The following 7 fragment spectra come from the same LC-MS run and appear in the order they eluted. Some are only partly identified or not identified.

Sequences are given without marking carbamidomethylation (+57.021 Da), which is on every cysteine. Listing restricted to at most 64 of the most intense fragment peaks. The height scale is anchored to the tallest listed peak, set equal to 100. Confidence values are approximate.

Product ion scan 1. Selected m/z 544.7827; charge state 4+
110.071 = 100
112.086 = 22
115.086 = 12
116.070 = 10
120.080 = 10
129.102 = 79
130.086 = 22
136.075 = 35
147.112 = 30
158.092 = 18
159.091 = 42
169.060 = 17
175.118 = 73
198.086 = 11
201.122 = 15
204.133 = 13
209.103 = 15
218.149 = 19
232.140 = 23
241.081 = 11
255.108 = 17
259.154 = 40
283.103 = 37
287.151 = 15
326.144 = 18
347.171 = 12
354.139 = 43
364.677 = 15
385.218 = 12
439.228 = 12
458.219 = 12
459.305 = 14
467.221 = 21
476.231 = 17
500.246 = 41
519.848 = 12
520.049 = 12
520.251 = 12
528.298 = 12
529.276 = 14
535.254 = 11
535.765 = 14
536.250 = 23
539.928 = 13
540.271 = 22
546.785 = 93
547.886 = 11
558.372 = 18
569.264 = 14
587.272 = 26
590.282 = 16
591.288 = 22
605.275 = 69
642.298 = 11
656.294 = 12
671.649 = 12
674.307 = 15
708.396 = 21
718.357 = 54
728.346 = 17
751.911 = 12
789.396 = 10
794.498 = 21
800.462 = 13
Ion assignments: 110.071 -> immonium H, 112.086 -> immonium R-17, 120.080 -> b2-17^2, 158.092 -> y1-17, 175.118 -> y1, 385.218 -> b3, 459.305 -> y4, 500.246 -> b4, 558.372 -> y5, 569.264 -> b5-18, 587.272 -> b5, 656.294 -> b6-18, 674.307 -> b6, 708.396 -> y13^2, 751.911 -> y14^2, 794.498 -> y7
Matches:
- RVEDSSSN(+0.98)GQAHIHVVGVKR (80%)
- another sequence or form (20%)

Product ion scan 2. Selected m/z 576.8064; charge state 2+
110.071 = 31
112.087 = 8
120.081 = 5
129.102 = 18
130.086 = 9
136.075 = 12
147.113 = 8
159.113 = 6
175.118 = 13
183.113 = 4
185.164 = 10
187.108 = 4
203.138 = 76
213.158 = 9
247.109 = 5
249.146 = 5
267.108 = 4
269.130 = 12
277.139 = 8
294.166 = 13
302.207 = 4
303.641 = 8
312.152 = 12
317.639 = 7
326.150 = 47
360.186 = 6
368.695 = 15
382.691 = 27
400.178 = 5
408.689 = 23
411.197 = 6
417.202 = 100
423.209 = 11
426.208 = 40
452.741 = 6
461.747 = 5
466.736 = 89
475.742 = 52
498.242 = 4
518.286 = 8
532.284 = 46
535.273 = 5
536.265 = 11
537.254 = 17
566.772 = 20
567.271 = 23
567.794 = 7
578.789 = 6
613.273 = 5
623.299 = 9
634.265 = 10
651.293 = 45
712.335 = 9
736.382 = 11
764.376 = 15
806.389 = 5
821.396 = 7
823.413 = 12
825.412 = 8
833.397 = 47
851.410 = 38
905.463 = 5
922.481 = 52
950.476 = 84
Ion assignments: 110.071 -> immonium H, 112.087 -> immonium R-17, 159.113 -> SV-28 internal, 185.164 -> VL-28 internal, 187.108 -> SV internal, 203.138 -> y2, 213.158 -> VL internal, 267.108 -> HE internal, 277.139 -> b2-17, 294.166 -> b2, 302.207 -> y3, 317.639 -> b5-17^2, 326.150 -> b5^2, 382.691 -> b6^2, 417.202 -> b7-18^2, 423.209 -> b3, 426.208 -> b7^2, 466.736 -> b8-18^2, 475.742 -> b8^2, 532.284 -> b9^2, 537.254 -> b4, 623.299 -> a5, 634.265 -> b5-17, 651.293 -> b5, 736.382 -> a6, 764.376 -> b6, 823.413 -> a7, 833.397 -> b7-18, 851.410 -> b7, 922.481 -> a8, 950.476 -> b8
Matches:
- RHENNLSVLA (99%)

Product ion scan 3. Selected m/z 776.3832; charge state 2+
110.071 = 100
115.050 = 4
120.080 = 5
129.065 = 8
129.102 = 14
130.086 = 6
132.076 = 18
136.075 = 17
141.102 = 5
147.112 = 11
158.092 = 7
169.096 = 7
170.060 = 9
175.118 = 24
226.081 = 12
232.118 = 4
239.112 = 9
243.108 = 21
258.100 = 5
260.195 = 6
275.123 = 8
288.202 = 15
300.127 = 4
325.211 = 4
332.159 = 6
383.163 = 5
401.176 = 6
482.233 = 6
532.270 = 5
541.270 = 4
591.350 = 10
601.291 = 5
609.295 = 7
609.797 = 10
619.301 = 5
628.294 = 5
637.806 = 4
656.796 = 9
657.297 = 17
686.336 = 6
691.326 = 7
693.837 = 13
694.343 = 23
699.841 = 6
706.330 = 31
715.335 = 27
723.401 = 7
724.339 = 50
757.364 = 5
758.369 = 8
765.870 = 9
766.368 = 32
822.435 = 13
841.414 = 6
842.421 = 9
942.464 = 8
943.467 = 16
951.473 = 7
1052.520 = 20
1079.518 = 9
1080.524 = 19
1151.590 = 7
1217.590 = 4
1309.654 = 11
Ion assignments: 129.102 -> y1-18, 130.086 -> y1-17, 136.075 -> immonium Y, 147.112 -> y1, 226.081 -> b2-17, 243.108 -> b2, 260.195 -> y2, 300.127 -> b3, 332.159 -> PAY internal, 383.163 -> b4-18, 401.176 -> b4, 482.233 -> b5-18, 591.350 -> y5, 601.291 -> b6, 822.435 -> y8, 951.473 -> y9, 1052.520 -> y10, 1151.590 -> y11, 1309.654 -> y13
Matches:
- NQGTVTEGSSPAYLK (99%)

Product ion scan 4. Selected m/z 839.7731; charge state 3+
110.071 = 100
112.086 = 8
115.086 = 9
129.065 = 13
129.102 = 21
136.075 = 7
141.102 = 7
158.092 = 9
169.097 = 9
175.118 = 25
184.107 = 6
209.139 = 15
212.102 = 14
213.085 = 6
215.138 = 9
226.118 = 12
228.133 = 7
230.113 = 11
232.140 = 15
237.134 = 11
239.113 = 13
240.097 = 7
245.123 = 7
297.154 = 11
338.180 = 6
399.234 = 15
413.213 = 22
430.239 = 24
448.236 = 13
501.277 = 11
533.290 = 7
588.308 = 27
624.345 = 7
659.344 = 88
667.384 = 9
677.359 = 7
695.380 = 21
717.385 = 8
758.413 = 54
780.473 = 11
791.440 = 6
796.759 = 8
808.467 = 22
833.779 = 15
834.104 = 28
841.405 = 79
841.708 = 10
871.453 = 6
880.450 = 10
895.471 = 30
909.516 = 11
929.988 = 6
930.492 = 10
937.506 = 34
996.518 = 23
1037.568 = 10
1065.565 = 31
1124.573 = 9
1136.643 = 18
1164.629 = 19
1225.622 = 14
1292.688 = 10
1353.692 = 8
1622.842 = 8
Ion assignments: 110.071 -> immonium H, 112.086 -> immonium R-17, 141.102 -> AP-28 internal, 158.092 -> y1-17, 169.097 -> AP internal, 175.118 -> y1, 209.139 -> HV-28 internal, 212.102 -> QT-18 internal, 215.138 -> a2, 226.118 -> PQ internal, 228.133 -> QV internal, 230.113 -> QT internal, 237.134 -> HV internal, 239.113 -> TH internal, 245.123 -> y2-17, 297.154 -> PQA internal, 338.180 -> THV internal, 399.234 -> b3, 413.213 -> y4-17, 430.239 -> y4, 448.236 -> y9^2, 501.277 -> y5, 533.290 -> b9^2, 588.308 -> y6, 624.345 -> b5, 659.344 -> y7, 667.384 -> a6, 695.380 -> b6, 758.413 -> y8, 780.473 -> a7, 791.440 -> b7-17, 796.759 -> y22^3, 808.467 -> b7, 834.104 -> precursor-17^3, 871.453 -> b15-18^2, 880.450 -> b15^2, 895.471 -> y9, 909.516 -> a8, 929.988 -> b16^2, 930.492 -> b16^2+i, 937.506 -> b8, 996.518 -> y10, 1037.568 -> a9, 1065.565 -> b9, 1124.573 -> y11, 1136.643 -> a10, 1164.629 -> b10, 1225.622 -> y12, 1292.688 -> b11, 1353.692 -> y13, 1622.842 -> b14
Matches:
- EIRPQAIEQVQTQTHVASAPASR (99%)

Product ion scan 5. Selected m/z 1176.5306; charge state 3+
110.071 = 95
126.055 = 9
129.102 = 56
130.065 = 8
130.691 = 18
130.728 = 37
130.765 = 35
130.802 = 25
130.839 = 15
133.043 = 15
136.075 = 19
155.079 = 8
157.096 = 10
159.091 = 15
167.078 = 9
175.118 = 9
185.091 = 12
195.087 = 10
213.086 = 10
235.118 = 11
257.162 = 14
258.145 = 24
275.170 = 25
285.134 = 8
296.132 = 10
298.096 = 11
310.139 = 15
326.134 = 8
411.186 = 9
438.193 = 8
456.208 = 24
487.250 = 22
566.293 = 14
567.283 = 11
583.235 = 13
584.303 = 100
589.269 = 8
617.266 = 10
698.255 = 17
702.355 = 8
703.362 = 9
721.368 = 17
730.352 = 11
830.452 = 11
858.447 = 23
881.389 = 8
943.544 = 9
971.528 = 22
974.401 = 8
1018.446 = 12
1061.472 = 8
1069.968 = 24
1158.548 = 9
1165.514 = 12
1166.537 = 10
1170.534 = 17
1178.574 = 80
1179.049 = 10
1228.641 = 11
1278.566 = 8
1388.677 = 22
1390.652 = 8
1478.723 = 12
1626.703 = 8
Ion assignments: 110.071 -> immonium H, 129.102 -> y1-18, 133.043 -> immonium C(cam), 136.075 -> immonium Y, 157.096 -> PS-28 internal, 159.091 -> immonium W, 185.091 -> PS internal, 195.087 -> GH internal, 213.086 -> PD internal, 235.118 -> HP internal, 257.162 -> y2-18, 258.145 -> y2-17, 275.170 -> y2, 285.134 -> FH internal, 296.132 -> TGH internal, 298.096 -> HC internal, 310.139 -> PPD internal, 411.186 -> PPSE internal, 487.250 -> y4, 566.293 -> y5-18, 567.283 -> y5-17, 583.235 -> PPSEGD internal, 584.303 -> y5, 721.368 -> y6, 830.452 -> a8, 858.447 -> b8, 881.389 -> y7, 971.528 -> b9, 1018.446 -> y8, 1069.968 -> y18^2, 1165.514 -> y9, 1170.534 -> precursor-17^3, 1228.641 -> b11, 1388.677 -> b12, 1626.703 -> b28^2
Matches:
- KLGYTTGHIWACPPSEGDDYIFHCHPPDQK selected as M+1 (90%)

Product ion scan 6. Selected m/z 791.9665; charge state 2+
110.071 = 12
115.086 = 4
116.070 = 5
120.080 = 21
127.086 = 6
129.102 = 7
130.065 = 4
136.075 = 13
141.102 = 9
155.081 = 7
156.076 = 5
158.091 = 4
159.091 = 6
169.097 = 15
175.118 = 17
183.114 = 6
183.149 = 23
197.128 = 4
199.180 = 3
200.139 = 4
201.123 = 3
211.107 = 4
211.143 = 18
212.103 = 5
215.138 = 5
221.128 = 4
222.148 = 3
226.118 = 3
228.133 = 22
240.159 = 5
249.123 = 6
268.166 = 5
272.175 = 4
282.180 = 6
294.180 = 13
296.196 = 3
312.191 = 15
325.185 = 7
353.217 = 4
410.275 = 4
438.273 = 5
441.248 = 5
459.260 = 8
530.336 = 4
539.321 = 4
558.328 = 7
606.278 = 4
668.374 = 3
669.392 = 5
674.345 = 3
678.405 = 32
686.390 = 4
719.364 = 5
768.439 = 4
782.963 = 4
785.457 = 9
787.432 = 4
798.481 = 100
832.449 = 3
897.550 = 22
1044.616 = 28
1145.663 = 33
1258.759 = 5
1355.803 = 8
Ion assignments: 120.080 -> immonium F, 141.102 -> PA-28 internal, 158.091 -> y1-17, 169.097 -> PA internal, 175.118 -> y1, 183.149 -> PL-28 internal, 197.128 -> VP internal, 200.139 -> a2, 211.107 -> b2-17, 211.143 -> PL internal, 212.103 -> NP internal, 215.138 -> LT internal, 221.128 -> TF-28 internal, 228.133 -> b2, 249.123 -> TF internal, 268.166 -> VPA internal, 282.180 -> PAI internal, 294.180 -> PLT-18 internal, 312.191 -> PLT internal, 325.185 -> b3, 353.217 -> PAIA internal, 410.275 -> a4, 438.273 -> b4, 459.260 -> PLTF internal, 539.321 -> b5, 558.328 -> PLTFV internal, 668.374 -> b6-18, 669.392 -> y13-18^2, 678.405 -> y13^2, 686.390 -> b6, 782.963 -> precursor-18^2, 785.457 -> b7, 798.481 -> y8, 897.550 -> y9, 1044.616 -> y10, 1145.663 -> y11, 1258.759 -> y12, 1355.803 -> y13
Matches:
- LNPLTFVPAIASAIR (99%)

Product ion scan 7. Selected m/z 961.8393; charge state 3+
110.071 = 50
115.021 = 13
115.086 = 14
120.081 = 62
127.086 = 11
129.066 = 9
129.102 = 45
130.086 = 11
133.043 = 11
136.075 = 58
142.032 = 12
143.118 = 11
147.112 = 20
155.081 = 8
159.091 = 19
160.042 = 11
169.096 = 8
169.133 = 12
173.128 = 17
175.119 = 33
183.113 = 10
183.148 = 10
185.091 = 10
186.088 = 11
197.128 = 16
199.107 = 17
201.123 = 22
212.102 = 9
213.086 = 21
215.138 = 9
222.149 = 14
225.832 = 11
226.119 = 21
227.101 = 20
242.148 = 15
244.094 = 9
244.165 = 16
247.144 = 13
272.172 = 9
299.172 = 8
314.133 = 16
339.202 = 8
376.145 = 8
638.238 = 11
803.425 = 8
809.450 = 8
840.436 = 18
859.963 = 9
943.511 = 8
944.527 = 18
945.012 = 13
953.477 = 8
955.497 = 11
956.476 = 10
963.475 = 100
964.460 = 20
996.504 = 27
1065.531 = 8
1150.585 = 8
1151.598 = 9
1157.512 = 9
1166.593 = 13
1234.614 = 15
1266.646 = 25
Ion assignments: 120.081 -> immonium F, 129.102 -> y1-18, 130.086 -> y1-17, 136.075 -> immonium Y, 147.112 -> y1, 199.107 -> a2, 227.101 -> b2, 314.133 -> b3, 339.202 -> PQL internal, 809.450 -> y14^2, 944.527 -> b17^2, 955.497 -> b8, 996.504 -> y8, 1151.598 -> b10, 1166.593 -> y10, 1266.646 -> b11
Matches:
- PESLPFRQPVDPQLLGIPDYFDIVK (80%)
- another sequence or form (20%)

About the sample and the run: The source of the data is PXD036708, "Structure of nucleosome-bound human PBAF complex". The sample derives from Homo sapiens. Structural study of the recombinant 13-subunit human PBAF chromatin remodeling complex bound to an in vitro acetylated nucleosome in the ADP-BeF3 state. Cross-linking mass spectrometry of the PBAF-nucleosome complex supported cryo-EM model building; the three runs are repeat injections of one cross-linked sample. Conditions of this sample: strain: Expi293F; material: purified recombinant PBAF complex bound to acetylated nucleosome; treatment: DSS cross-linking with ADP-BeF3. Digested with trypsin. Instrument and fragmentation method: Q Exactive, HCD.